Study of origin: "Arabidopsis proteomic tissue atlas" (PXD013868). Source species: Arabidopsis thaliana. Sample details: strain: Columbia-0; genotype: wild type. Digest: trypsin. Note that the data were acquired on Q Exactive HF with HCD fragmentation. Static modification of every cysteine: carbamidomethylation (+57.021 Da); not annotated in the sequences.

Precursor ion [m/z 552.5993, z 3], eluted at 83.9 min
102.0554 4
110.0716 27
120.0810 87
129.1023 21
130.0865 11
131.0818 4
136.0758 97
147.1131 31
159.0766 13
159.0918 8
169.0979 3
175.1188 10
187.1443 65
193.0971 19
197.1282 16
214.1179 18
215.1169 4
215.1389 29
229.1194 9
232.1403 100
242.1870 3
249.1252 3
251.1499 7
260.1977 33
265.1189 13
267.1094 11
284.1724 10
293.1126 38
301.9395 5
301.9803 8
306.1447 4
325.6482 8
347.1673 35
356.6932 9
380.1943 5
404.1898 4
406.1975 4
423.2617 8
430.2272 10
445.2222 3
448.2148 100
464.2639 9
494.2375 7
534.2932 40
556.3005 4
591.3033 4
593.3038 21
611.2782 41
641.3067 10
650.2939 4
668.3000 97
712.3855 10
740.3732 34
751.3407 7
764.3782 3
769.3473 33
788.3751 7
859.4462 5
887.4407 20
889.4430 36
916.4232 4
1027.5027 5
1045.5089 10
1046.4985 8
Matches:
1) VNLHEFFTGYTDGR: 99%
Calculated monoisotopic mass: 1654.7740 Da | Precursor error: +1.3 ppm | Explained intensity: 64% | Bond coverage: 11 of 13 | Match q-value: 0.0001 | Order not fixed by the main ion series: V1-N2, L3-H4
Explained peaks: 102.0554 is imm. E; 110.0716 is imm. H; 120.0810 is imm. F; 131.0818 is internal-TG-28; 136.0758 is imm. Y; 159.0766 is internal-TG; 175.1188 is y1; 214.1179 is b2; 215.1169 is y2-17; 232.1403 is y2; 249.1252 is internal-FT; 251.1499 is internal-LH; 265.1189 is internal-YT; 267.1094 is internal-HE; 306.1447 is y5(2+); 325.6482 is y6-18(2+); 347.1673 is y3; 380.1943 is internal-LHE; 448.2148 is y4; 464.2639 is b4; 494.2375 is internal-NLHE; 593.3038 is b5; 611.2782 is y5; 650.2939 is y6-18; 668.3000 is y6; 740.3732 is b6; 751.3407 is y7-18; 769.3473 is y7; 859.4462 is a7; 887.4407 is b7; 916.4232 is y8; 1027.5027 is b9-18; 1045.5089 is b9